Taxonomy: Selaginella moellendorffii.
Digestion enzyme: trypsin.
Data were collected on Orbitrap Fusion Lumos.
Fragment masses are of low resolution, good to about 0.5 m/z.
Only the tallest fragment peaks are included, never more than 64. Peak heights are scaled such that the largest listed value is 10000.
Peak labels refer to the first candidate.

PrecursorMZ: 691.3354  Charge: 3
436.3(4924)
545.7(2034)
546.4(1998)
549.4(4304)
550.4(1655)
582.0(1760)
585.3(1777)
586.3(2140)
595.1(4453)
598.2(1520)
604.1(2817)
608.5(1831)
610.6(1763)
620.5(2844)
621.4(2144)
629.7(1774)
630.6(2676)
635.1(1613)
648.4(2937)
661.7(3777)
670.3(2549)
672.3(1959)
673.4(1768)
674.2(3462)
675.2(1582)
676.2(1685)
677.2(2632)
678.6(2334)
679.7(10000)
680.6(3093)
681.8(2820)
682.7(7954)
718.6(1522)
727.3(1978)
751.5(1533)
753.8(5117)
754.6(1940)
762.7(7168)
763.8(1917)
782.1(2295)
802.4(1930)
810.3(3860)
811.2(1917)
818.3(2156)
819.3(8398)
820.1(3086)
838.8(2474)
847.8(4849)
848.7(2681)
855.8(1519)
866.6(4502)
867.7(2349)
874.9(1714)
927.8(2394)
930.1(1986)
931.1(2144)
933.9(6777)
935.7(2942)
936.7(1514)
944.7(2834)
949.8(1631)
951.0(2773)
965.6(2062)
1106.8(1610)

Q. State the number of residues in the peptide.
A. Residues: 20.

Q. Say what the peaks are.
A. 436.3 y4, 549.4 y5 +I, 620.5 y6 +A, 751.5 y7 +M, 866.6 y8 +D, 965.6 y9 +V, 677.2 y13²⁺, 782.1 y15²⁺ +PL, 604.1 b12²⁺, 661.7 b13²⁺ +D, 762.7 b15²⁺ +MA, 819.3 b16²⁺ +I, 847.8 b17²⁺ +G, 949.8 b19²⁺ +GM(ox), 595.1 b12-H2O²⁺, 648.4 y12²⁺ or y19³⁺, 550.4 y5 M+1, 867.7 y8 M+1

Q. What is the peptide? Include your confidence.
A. EHGSVPLGQTTVDMAIGGM(ox)R
P(correct): 99%
Competing matches: none found

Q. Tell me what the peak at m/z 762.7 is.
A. Peak m/z 762.7 -> b15²⁺: the first 15 residues (EHGSVPLGQTTVDMA), charge 2+.